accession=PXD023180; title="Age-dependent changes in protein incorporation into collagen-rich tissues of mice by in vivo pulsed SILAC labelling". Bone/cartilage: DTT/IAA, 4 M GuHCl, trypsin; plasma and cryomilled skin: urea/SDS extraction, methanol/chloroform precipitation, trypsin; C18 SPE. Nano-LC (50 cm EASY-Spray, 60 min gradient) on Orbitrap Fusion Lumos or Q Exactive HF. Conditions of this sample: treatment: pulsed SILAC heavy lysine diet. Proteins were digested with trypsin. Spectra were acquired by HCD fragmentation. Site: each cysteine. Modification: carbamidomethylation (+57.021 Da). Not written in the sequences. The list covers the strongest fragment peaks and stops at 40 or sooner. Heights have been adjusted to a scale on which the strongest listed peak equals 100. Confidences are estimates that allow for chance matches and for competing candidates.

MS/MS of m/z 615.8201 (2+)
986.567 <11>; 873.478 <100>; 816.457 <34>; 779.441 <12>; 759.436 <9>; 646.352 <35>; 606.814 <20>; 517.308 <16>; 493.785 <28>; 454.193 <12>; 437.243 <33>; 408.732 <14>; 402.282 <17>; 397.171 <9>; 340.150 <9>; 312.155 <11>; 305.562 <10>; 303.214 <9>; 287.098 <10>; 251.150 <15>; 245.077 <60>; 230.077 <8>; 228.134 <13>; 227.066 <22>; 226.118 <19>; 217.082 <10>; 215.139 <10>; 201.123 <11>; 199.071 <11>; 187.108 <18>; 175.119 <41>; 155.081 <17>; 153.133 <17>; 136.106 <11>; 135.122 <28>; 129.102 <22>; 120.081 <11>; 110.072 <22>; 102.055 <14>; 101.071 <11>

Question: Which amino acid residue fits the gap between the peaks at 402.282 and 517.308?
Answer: The residue mass of aspartate (D) is 115.027, which matches the gap of 115.026.

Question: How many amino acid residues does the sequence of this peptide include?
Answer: The peptide has 11 residues.

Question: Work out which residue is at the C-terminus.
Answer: Arginine (R)

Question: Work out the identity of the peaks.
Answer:
y1 +R	175.119
y2 +K	303.214
y3 +V	402.282
y4 +D	517.308
y5 +E	646.352
y6 +L	759.436
y7 +G	816.457
y7²⁺	408.732
y8 +G	873.478
y8²⁺	437.243
y9 +I	986.567
y9²⁺	493.785
b2 +ED	245.077
b2-H2O	227.066
b3-H2O	340.150
b4-H2O	397.171
b5-H2O	454.193
a1	102.055
a2	217.082
precursor-H2O²⁺	606.814
internal-IGG	228.134

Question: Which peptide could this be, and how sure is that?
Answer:
1. EDIGGLEDVKR (0.99)

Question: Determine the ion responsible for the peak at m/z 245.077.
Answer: Identity of m/z 245.077: b2 - the first 2 residues (ED), charge 1+.

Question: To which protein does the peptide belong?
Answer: Transitional endoplasmic reticulum ATPase (Vcp, Q01853), residues 477 to 487.

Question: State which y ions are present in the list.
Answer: y1, y2, y3, y4, y5, y6, y7, y8 and y9.